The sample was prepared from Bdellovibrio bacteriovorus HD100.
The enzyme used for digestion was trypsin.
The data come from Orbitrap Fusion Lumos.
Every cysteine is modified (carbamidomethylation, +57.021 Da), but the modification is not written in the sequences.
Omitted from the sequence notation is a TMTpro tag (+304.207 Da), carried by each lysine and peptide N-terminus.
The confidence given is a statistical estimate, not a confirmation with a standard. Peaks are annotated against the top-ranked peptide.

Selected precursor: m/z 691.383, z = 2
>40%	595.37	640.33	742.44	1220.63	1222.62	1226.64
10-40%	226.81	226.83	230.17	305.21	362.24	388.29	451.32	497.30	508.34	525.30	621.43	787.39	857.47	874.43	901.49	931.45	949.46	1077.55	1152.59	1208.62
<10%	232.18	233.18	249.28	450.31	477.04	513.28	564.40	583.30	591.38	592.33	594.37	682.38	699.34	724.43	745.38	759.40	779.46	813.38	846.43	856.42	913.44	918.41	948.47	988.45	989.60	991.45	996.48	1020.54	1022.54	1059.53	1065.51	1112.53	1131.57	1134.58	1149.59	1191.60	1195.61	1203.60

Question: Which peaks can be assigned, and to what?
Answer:
m/z 451.32: y1+ +K
m/z 508.34: y2+ +G
m/z 595.37: y3+ +S
m/z 742.44: y4+ +F
m/z 857.47: y5+ +D
m/z 1020.54: y6+ +Y
m/z 362.24: b1+ +G
m/z 525.30: b2+ +Y
m/z 640.33: b3+ +D
m/z 787.39: b4+ +F
m/z 874.43: b5+ +S
m/z 931.45: b6+ +G
m/z 724.43: y4-H2O+
m/z 856.42: b5-H2O+
m/z 913.44: b6-H2O+
m/z 497.30: a2+
m/z 759.40: a4+
m/z 846.43: a5+
m/z 682.38: p-H2O++
m/z 305.21: whole tag

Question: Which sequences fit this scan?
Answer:
* GYDFSGK | confident

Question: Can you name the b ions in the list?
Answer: b1, b2, b3, b4, b5 and b6.

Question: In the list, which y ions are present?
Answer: y1, y2, y3, y4, y5 and y6.

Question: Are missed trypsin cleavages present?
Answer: There are none.

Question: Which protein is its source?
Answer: beta-lactamase (Bd3212, Q6MIE8), residues 224 to 230.